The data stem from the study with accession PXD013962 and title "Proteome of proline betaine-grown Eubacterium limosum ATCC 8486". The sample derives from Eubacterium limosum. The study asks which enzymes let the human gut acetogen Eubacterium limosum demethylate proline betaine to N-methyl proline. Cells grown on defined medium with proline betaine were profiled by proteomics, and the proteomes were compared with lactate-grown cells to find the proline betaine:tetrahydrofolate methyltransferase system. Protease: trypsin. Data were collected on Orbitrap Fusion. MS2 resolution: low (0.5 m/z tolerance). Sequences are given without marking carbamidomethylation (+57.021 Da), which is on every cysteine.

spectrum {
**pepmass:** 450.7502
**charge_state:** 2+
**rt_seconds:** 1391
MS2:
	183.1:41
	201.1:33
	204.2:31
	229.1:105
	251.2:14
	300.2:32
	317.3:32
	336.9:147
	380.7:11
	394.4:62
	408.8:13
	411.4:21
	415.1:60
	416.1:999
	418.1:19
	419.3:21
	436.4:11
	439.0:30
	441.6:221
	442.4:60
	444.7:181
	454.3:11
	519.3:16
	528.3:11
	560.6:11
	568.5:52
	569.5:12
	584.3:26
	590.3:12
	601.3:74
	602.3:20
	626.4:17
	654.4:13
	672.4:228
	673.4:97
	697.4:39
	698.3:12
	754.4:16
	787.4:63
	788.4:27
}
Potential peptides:
#1 LDAFHIGK 99%
Modifications: none | Molecular formula: C42H65N11O11 | Monoisotopic mass: 899.4865 Da | Precursor mass error: -0.7 ppm | Bonds covered: 6 of 7 | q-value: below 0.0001 | Precursor neutral mass: 899.486 Da
Fragment assignments: y6 (672.4), precursor-H2O^2 (441.6), y6^2 (336.9), b2 (229.1), y6 isotope (673.4), y5 (601.3), y7 (787.4), y7^2 (394.4), b6 (697.4), a2 (201.1), y3 (317.3), y2 (204.2), y7 isotope (788.4), a4 (419.3), y5 isotope (602.3), b7 (754.4), b6 isotope (698.3)